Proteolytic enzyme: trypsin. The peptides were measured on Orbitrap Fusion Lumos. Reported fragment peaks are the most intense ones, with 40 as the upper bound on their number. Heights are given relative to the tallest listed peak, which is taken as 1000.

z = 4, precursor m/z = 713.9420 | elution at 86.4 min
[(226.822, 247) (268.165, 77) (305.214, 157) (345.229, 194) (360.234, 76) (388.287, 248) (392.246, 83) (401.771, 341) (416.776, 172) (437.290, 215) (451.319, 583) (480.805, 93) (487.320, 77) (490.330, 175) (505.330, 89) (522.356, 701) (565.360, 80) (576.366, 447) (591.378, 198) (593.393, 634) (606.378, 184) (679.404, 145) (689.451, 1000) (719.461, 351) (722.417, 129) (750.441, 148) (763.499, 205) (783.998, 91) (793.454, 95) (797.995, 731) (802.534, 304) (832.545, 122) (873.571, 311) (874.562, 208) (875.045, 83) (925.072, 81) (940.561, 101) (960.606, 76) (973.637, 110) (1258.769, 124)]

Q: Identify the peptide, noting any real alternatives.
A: {"[+304.2071]-SIALLAMTGK[+304.2071]PTSPLGLAAK[+304.2071]": "99%"}

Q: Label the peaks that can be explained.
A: internal PLG (268.165) | tag ion (305.214) | y4-NH3++ (345.229) | b1 (392.246) | y1 (451.319) | y7++ (487.320) | internal GK[+304.2071] (490.330) | b2 (505.330) | y2 (522.356) | b3 (576.366) | internal TGK[+304.2071] (591.378) | y3 (593.393) | b4 (689.451) | internal MTGK[+304.2071] (722.417) | y5 (763.499) | b10++ (797.995) | b5 (802.534) | b6 (873.571) | y13++ (925.072) | b13++ (940.561) | y7 (973.637) | y10 (1258.769)
Probably co-isolated: [+304.2071]-STLLLQMAGGLANNK[+304.2071] (3+, m/z 713.75): y2 (565.360) | b3 (606.378) | y3 (679.404) | b4 (719.461) | y4 (750.441) | b5 (832.545) | b6 (960.606)